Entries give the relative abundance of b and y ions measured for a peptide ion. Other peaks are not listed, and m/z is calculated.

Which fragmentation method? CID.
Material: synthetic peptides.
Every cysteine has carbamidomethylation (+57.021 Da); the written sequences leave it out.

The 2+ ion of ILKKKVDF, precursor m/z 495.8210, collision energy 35
```
Mz=166.086, intensity=300, annotation=y1
Mz=227.175, intensity=1200, annotation=b2
Mz=242.186, intensity=300, annotation=b4++
Mz=254.642, intensity=100, annotation=y4++
Mz=281.113, intensity=1000, annotation=y2
Mz=306.234, intensity=100, annotation=b5++
Mz=355.270, intensity=200, annotation=b3
Mz=355.768, intensity=700, annotation=b6++
Mz=380.182, intensity=200, annotation=y3
Mz=382.737, intensity=5200, annotation=y6++
Mz=413.281, intensity=10000, annotation=b7++
Mz=439.279, intensity=4700, annotation=y7++
Mz=483.365, intensity=900, annotation=b4
Mz=508.277, intensity=1100, annotation=y4
Mz=611.460, intensity=800, annotation=b5
Mz=636.372, intensity=3999, annotation=y5
Mz=710.529, intensity=1200, annotation=b6
Mz=764.466, intensity=6602, annotation=y6
Mz=825.556, intensity=400, annotation=b7
Mz=877.551, intensity=500, annotation=y7
```

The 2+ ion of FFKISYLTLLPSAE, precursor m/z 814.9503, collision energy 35
```
Mz=306.130, intensity=200, annotation=y3
Mz=403.182, intensity=7900, annotation=y4
Mz=423.239, intensity=200, annotation=b3
Mz=516.266, intensity=3101, annotation=y5
Mz=536.323, intensity=400, annotation=b4
Mz=613.863, intensity=400, annotation=b10++
Mz=623.355, intensity=700, annotation=b5
Mz=629.350, intensity=600, annotation=y6
Mz=662.389, intensity=400, annotation=b11++
Mz=667.882, intensity=300, annotation=y12++
Mz=705.905, intensity=600, annotation=b12++
Mz=730.398, intensity=1899, annotation=y7
Mz=741.416, intensity=900, annotation=y13++
Mz=786.419, intensity=1500, annotation=b6
Mz=843.482, intensity=700, annotation=y8
Mz=899.503, intensity=2800, annotation=b7
Mz=1000.550, intensity=1100, annotation=b8
Mz=1006.546, intensity=600, annotation=y9
Mz=1093.578, intensity=300, annotation=y10
Mz=1113.634, intensity=3501, annotation=b9
Mz=1206.662, intensity=300, annotation=y11
Mz=1226.718, intensity=10000, annotation=b10
Mz=1334.757, intensity=200, annotation=y12
Mz=1410.803, intensity=100, annotation=b12
```

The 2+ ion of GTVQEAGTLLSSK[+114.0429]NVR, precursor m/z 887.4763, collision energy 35
```
Mz=274.187, intensity=200, annotation=y2
Mz=386.203, intensity=200, annotation=b4
Mz=388.230, intensity=1100, annotation=y3
Mz=515.246, intensity=600, annotation=b5
Mz=515.804, intensity=200, annotation=y8++
Mz=566.328, intensity=100, annotation=y9++
Mz=586.283, intensity=800, annotation=b6
Mz=630.368, intensity=1899, annotation=y4
Mz=643.305, intensity=400, annotation=b7
Mz=694.878, intensity=200, annotation=y12++
Mz=717.400, intensity=4399, annotation=y5
Mz=744.352, intensity=500, annotation=b8
Mz=750.886, intensity=1801, annotation=b14++
Mz=758.908, intensity=1100, annotation=y13++
Mz=800.420, intensity=100, annotation=b15++
Mz=804.432, intensity=10000, annotation=y6
Mz=808.442, intensity=1000, annotation=y14++
Mz=857.436, intensity=1700, annotation=b9
Mz=858.966, intensity=700, annotation=y15++
Mz=917.516, intensity=8301, annotation=y7
Mz=970.520, intensity=1400, annotation=b10
Mz=1030.600, intensity=3201, annotation=y8
Mz=1057.552, intensity=800, annotation=b11
Mz=1131.648, intensity=1801, annotation=y9
Mz=1144.584, intensity=200, annotation=b12
Mz=1188.670, intensity=4900, annotation=y10
Mz=1259.707, intensity=3101, annotation=y11
Mz=1386.722, intensity=500, annotation=b13
Mz=1388.749, intensity=1300, annotation=y12
Mz=1500.765, intensity=300, annotation=b14
Mz=1516.808, intensity=100, annotation=y13
Mz=1599.834, intensity=700, annotation=b15
```

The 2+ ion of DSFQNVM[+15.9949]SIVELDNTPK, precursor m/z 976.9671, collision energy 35
```
Mz=345.213, intensity=600, annotation=y3
Mz=350.135, intensity=200, annotation=b3
Mz=459.256, intensity=1300, annotation=y4
Mz=478.193, intensity=400, annotation=b4
Mz=558.301, intensity=400, annotation=y10++
Mz=574.283, intensity=4099, annotation=y5
Mz=592.236, intensity=700, annotation=b5
Mz=687.367, intensity=3501, annotation=y6
Mz=691.305, intensity=2600, annotation=b6
Mz=738.374, intensity=100, annotation=y13++
Mz=802.403, intensity=2400, annotation=y14++
Mz=816.410, intensity=8901, annotation=y7
Mz=838.340, intensity=1899, annotation=b7
Mz=875.938, intensity=3501, annotation=y15++
Mz=915.478, intensity=10000, annotation=y8
Mz=919.454, intensity=200, annotation=y16++
Mz=925.372, intensity=1000, annotation=b8
Mz=1028.562, intensity=1400, annotation=y9
Mz=1038.456, intensity=3101, annotation=b9
Mz=1115.594, intensity=5000, annotation=y10
Mz=1137.525, intensity=3701, annotation=b10
Mz=1262.630, intensity=8999, annotation=y11
Mz=1266.567, intensity=1600, annotation=b11
Mz=1361.698, intensity=3601, annotation=y12
Mz=1379.651, intensity=2800, annotation=b12
Mz=1475.741, intensity=2800, annotation=y13
Mz=1494.678, intensity=700, annotation=b13
Mz=1608.721, intensity=700, annotation=b14
Mz=1709.769, intensity=1200, annotation=b15
```

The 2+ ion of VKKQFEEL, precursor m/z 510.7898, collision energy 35
```
Mz=228.171, intensity=2100, annotation=b2
Mz=242.666, intensity=3799, annotation=b4++
Mz=261.145, intensity=700, annotation=y2
Mz=316.200, intensity=200, annotation=b5++
Mz=356.266, intensity=700, annotation=b3
Mz=380.721, intensity=700, annotation=b6++
Mz=390.187, intensity=400, annotation=y3
Mz=397.208, intensity=200, annotation=y6++
Mz=445.243, intensity=7300, annotation=b7++
Mz=461.256, intensity=6401, annotation=y7++
Mz=484.324, intensity=2500, annotation=b4
Mz=537.255, intensity=700, annotation=y4
Mz=631.393, intensity=1700, annotation=b5
Mz=665.314, intensity=900, annotation=y5
Mz=760.435, intensity=3899, annotation=b6
Mz=793.409, intensity=10000, annotation=y6
Mz=889.478, intensity=1100, annotation=b7
Mz=921.504, intensity=600, annotation=y7
```

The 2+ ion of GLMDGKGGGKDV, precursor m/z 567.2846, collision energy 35
```
Mz=171.113, intensity=454, annotation=b2
Mz=233.113, intensity=682, annotation=y2
Mz=302.153, intensity=1136, annotation=b3
Mz=359.198, intensity=682, annotation=y8++
Mz=387.184, intensity=227, annotation=b9++
Mz=417.180, intensity=1591, annotation=b4
Mz=418.230, intensity=454, annotation=y4
Mz=451.232, intensity=682, annotation=b10++
Mz=474.202, intensity=1136, annotation=b5
Mz=475.251, intensity=4546, annotation=y5
Mz=482.232, intensity=10000, annotation=y10++
Mz=508.745, intensity=10000, annotation=b11++
Mz=532.273, intensity=3181, annotation=y6
Mz=538.774, intensity=1364, annotation=y11++
Mz=659.318, intensity=454, annotation=b7
Mz=660.367, intensity=682, annotation=y7
Mz=716.340, intensity=227, annotation=b8
Mz=717.389, intensity=3408, annotation=y8
Mz=773.361, intensity=227, annotation=b9
Mz=832.416, intensity=3635, annotation=y9
Mz=901.456, intensity=1818, annotation=b10
Mz=963.456, intensity=2727, annotation=y10
```